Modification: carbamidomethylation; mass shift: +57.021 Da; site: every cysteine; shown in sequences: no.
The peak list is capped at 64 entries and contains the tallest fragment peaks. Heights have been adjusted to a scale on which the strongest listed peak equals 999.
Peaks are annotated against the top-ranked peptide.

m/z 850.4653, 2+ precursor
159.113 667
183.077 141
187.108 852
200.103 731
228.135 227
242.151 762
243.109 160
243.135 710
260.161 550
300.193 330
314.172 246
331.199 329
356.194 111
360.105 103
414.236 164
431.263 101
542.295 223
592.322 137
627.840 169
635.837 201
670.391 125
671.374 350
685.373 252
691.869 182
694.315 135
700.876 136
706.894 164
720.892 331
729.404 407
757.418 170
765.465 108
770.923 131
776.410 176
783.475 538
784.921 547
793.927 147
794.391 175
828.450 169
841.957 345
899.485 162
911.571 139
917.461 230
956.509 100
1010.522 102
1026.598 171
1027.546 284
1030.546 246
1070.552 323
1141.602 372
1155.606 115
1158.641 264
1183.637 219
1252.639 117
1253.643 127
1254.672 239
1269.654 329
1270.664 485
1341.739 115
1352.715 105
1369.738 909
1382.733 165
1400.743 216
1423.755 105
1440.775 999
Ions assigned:
159.113,a2
187.108,b2
200.103,AQ internal
228.135,IN internal
242.151,y2-H2O
243.109,NQ internal
243.135,y2-NH3
260.161,y2
300.193,b3
314.172,y3-NH3
331.199,y3
356.194,INQ internal
360.105,DDE internal
414.236,b4
542.295,b5
635.837,b11^2+
670.391,b6
685.373,b12^2+
691.869,y12-H2O^2+
700.876,y12^2+
720.892,b13^2+
757.418,y13^2+
765.465,b7-H2O
776.410,b14-NH3^2+
783.475,b7
784.921,b14^2+
841.957,precursor-NH3^2+
911.571,b8
917.461,y8
1026.598,b9
1030.546,y9
1158.641,y10
1253.643,b11-NH3
1270.664,b11
1341.739,a12
1352.715,b12-NH3
1369.738,b12
1382.733,y12-H2O
1400.743,y12
1423.755,b13-NH3
1440.775,b13
Best match: SVINQKLKDDEVAQL [99%]
Formula: C73H126N20O26 | Theoretical neutral mass: 1698.9152 Da | Precursor error: +0.5 ppm | Matched intensity: 75% | Protein's organism: Homo sapiens

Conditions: The biological material was derived from Homo sapiens. Sample details: method: Orbitrap Fusion Lumos, chymotrypsin digest, EThcD. Protease: chymotrypsin. Spectra were acquired by HCD fragmentation.